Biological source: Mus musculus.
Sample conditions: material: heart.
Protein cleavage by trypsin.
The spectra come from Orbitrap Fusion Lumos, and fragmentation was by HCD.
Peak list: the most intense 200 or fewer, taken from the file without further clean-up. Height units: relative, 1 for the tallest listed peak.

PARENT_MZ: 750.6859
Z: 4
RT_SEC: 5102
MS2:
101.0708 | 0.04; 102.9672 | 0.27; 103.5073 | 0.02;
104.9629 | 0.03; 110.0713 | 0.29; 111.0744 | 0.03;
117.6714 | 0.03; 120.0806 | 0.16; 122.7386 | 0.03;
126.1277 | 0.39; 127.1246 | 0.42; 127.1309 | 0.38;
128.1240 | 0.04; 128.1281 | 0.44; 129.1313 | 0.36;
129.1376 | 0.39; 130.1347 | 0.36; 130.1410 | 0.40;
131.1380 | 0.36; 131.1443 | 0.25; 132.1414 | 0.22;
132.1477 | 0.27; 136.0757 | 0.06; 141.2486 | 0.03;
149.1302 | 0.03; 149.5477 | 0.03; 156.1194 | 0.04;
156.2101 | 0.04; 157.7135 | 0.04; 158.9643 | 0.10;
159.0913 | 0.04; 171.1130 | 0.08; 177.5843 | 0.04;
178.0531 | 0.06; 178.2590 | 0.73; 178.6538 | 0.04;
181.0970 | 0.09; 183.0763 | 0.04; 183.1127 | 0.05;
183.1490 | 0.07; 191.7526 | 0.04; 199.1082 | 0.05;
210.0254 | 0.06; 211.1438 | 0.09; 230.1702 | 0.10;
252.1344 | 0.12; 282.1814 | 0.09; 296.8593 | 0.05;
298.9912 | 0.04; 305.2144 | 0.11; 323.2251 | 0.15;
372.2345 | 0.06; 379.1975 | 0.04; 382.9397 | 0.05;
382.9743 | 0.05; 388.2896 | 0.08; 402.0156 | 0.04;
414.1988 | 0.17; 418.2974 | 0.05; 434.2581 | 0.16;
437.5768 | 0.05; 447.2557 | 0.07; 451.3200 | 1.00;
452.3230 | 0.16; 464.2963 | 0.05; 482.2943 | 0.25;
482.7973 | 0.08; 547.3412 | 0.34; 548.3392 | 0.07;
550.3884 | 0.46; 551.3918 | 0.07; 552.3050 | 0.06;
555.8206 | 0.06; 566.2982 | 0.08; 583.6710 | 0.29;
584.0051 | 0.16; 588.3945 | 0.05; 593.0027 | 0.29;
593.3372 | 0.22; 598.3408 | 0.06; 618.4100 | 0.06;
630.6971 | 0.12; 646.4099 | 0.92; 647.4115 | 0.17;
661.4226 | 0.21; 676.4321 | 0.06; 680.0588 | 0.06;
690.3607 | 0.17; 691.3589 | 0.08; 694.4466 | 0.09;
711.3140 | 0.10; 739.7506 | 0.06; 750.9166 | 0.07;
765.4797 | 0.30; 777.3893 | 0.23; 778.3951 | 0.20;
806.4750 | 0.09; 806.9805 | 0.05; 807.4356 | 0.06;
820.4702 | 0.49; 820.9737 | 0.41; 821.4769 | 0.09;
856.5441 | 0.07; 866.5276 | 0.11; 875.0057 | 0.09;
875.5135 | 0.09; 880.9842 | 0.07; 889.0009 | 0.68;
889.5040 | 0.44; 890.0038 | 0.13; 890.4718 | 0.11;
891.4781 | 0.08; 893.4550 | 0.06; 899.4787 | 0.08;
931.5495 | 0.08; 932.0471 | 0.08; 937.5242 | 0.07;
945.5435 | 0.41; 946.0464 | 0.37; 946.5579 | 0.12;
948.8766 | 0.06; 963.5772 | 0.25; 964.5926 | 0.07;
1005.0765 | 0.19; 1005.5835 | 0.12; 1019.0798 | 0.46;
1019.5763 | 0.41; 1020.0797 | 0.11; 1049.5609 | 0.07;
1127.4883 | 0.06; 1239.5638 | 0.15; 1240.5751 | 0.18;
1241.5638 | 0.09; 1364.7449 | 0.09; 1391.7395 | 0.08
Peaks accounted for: none made
Suggested sequence: unidentified
Precursor neutral mass: 2998.714 Da